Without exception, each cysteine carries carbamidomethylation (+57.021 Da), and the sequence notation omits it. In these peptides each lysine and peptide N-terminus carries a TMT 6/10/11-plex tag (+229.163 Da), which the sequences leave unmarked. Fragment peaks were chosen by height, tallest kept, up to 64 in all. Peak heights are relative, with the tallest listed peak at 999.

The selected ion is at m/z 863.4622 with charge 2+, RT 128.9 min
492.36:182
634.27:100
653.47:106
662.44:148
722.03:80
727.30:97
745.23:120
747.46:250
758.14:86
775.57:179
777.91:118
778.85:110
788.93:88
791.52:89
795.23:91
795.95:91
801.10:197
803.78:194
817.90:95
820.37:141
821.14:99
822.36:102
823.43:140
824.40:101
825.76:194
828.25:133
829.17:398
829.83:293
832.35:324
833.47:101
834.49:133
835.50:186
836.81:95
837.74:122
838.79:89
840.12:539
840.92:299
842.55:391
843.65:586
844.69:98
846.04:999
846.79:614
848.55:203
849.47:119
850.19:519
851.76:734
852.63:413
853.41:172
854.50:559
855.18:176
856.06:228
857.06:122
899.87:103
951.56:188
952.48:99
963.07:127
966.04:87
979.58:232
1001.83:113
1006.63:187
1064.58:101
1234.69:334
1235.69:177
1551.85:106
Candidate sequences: {"FDGLLGFPGGFVDR": "fairly confident, 90%"}
Mods: only the fixed ones
Formula: C79[13C]4H121N18[15N]O21
Error: +0.6 ppm
Share of listed intensity explained: 22%
Bonds covered: 6 of 13
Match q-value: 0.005
From protein: Tudor-interacting repair regulator protein (NUDT16L1, Q9BRJ7)
Peak annotations:
492.36:182 b2
634.27:100 n/a
653.47:106 n/a
662.44:148 b4
722.03:80 n/a
727.30:97 n/a
745.23:120 n/a
747.46:250 y7
758.14:86 n/a
775.57:179 b5
777.91:118 n/a
778.85:110 n/a
788.93:88 n/a
791.52:89 n/a
795.23:91 n/a
795.95:91 n/a
801.10:197 n/a
803.78:194 n/a
817.90:95 n/a
820.37:141 n/a
821.14:99 n/a
822.36:102 n/a
823.43:140 n/a
824.40:101 n/a
825.76:194 n/a
828.25:133 n/a
829.17:398 n/a
829.83:293 n/a
832.35:324 b6
833.47:101 b6 13C
834.49:133 n/a
835.50:186 n/a
836.81:95 n/a
837.74:122 n/a
838.79:89 n/a
840.12:539 n/a
840.92:299 n/a
842.55:391 n/a
843.65:586 n/a
844.69:98 n/a
846.04:999 n/a
846.79:614 n/a
848.55:203 n/a
849.47:119 n/a
850.19:519 n/a
851.76:734 n/a
852.63:413 n/a
853.41:172 n/a
854.50:559 precursor-18^2
855.18:176 n/a
856.06:228 n/a
857.06:122 n/a
899.87:103 n/a
951.56:188 y9
952.48:99 y9 13C
963.07:127 n/a
966.04:87 n/a
979.58:232 b7
1001.83:113 n/a
1006.63:187 n/a
1064.58:101 y10
1234.69:334 y12
1235.69:177 y12 13C
1551.85:106 b13

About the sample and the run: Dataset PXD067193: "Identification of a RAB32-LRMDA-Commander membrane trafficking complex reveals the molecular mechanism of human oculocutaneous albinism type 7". Organism: Homo sapiens. Digestion was done with trypsin. The peptide ions were fragmented by CID. MS2 resolution: low (0.5 m/z tolerance).